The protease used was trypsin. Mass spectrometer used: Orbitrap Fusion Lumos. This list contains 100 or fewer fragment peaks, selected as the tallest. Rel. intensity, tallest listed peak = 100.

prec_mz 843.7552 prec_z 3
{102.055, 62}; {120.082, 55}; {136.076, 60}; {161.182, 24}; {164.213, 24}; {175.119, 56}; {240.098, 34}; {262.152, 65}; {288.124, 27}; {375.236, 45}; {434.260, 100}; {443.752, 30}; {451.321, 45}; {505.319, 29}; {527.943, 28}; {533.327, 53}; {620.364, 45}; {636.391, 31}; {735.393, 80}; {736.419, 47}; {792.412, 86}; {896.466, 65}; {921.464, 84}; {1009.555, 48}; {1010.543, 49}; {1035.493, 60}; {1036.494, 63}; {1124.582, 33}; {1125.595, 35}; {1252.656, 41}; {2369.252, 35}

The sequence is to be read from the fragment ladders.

Precursor neutral mass is 2528.244 Da (m/z 843.7552, charge state 3+).

y ladder, read from the C-terminal end, beginning with water plus a proton (19.018):
y1 175.119: +156.101 = R
y2 262.152: +87.033 = S
y3 375.236: +113.084 = L/I
y? 896.466: +521.230 = an open gap
y? 1009.555: +113.089 = L/I
y? 1124.582: +115.027 = D
y? 1252.656: +128.074 = Q
Final y -> MH+: 1276.60 = an open gap

b ions: N-terminus first, starting mass one proton (1.007):
b1 434.260: +433.253 = E with the terminal +304.21
b2 533.327: +99.067 = V
b3 620.364: +87.037 = S
b4 735.393: +115.029 = D
b5 792.412: +57.019 = G
b6 921.464: +129.052 = E
b7 1035.493: +114.029 = N

Joining the ladders at b 1035.493 and y 1252.656: 242.11 = perhaps E + L/I, or N + Q (order unknown)

These singly charged ions give only part of the sequence: [TMTpro]-EVSDGEN[gap 242.11]QDL[gap 521.230]LSR. L = Leu or Ile.

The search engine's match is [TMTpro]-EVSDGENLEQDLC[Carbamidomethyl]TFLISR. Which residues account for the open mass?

242.11: LE, 242.127 by calculation
521.230: C[Carbamidomethyl]TFL, 521.231 by calculation
Its calculated mass is 2528.239 Da, and the precursor gives 2528.244.

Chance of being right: 99%
Explained peaks:
102.055  immonium E
120.082  immonium F
175.119  y1
262.152  y2
375.236  y3
434.260  b1
533.327  b2
620.364  b3
735.393  b4
792.412  b5
896.466  y7
921.464  b6
1009.555  y8
1035.493  b7
1036.494  b7 iso1
1124.582  y9
1125.595  y9 iso1
1252.656  y10